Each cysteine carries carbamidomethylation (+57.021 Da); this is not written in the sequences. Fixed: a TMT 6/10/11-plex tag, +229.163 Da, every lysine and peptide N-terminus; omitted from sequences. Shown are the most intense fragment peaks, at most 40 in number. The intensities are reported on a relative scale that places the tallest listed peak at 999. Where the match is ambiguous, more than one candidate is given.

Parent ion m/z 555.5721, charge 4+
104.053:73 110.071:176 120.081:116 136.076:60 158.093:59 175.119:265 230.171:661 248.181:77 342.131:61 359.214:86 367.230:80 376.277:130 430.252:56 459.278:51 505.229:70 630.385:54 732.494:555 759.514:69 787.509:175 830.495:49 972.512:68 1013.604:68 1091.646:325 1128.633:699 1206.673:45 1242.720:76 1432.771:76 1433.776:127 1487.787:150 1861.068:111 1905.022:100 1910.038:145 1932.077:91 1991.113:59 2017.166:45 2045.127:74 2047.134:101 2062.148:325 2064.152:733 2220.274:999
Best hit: EAKPEDLMDSKLR - fairly confident
Modifications: only the fixed ones; Chemical formula: C88[13C]12H170N21[15N]3O29S; Intensity explained: 52%; Backbone bonds with an ion: 8 of 12; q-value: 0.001; Protein: Vesicle-associated membrane protein-associated protein B/C (VAPB, O95292); Position in protein: 108-120; Taxon: Homo sapiens; Order taken from the database: P4-E5, L7-D9, S10-K11
Annotated peaks:
175.12,y1
732.49,y4
1091.65,y7
1206.67,y8
1432.77,y10
1861.07,y12
359.21,b1
430.25,b2
787.51,b3
1013.60,b5
1128.63,b6
1487.79,b9
1932.08,b11
158.09,y1-NH3
830.50,y5-NH3
759.51,a3
342.13,internal-PED
104.05,imm M
230.17,whole tag
1433.78,y10 isotope

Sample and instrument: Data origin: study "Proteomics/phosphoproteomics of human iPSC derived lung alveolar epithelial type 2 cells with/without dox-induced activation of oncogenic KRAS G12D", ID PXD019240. The origin of the sample is Homo sapiens. Peptides were generated by digestion with trypsin. The peptides were measured on Q Exactive HF-X. Fragment m/z values are singly charged equivalents where a charge could be assigned, and as recorded otherwise.